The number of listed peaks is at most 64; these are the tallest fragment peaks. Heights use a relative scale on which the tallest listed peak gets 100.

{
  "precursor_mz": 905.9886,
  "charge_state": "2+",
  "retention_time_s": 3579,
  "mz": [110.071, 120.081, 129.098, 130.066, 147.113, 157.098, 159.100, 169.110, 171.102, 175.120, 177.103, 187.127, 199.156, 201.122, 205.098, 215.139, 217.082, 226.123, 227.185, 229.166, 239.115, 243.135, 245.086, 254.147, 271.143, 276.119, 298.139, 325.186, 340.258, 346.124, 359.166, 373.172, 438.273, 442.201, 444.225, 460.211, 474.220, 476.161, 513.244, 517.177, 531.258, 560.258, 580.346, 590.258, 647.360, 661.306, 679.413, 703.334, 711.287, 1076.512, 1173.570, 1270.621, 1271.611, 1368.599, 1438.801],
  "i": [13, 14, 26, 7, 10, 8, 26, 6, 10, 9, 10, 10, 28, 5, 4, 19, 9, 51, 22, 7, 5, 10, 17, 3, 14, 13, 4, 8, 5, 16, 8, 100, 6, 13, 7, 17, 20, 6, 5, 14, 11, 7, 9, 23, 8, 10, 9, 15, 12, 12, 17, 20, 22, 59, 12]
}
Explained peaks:
m/z 276.119: y2
m/z 373.172: y3
m/z 474.220: y4
m/z 444.225: b4
m/z 531.258: b5
m/z 1438.801: b15
m/z 513.244: b5-H2O
m/z 325.186: int(PGGL)
m/z 438.273: int(PGGLL)
Sequences that fit: {"SVWASKPGGLLAAVTPQE": 0.85}
Calculated mass: 1809.9625 Da
Mass error: +0.1 ppm
Intensity explained: 22%
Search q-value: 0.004
Measured neutral mass: 1809.963 Da
Specificity: one end was not made by the enzyme
Order taken from the database: S1-A4, K6-V14, Q17-E18

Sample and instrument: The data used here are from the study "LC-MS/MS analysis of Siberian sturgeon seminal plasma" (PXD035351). The origin of the sample is Acipenser baerii. Proteomic characterisation of seminal plasma from mature male Siberian sturgeon after hormone-induced spermiation, combining gel-free LC-MS/MS with 2DE and blue native/SDS-PAGE. There are no experimental groups; six males were sampled and each sample was acquired over several MS1 scan ranges. Recorded for this sample: material: seminal plasma; treatment: LH-RH injection. The protease used was trypsin. What were the spectra measured on? Orbitrap Exploris 480.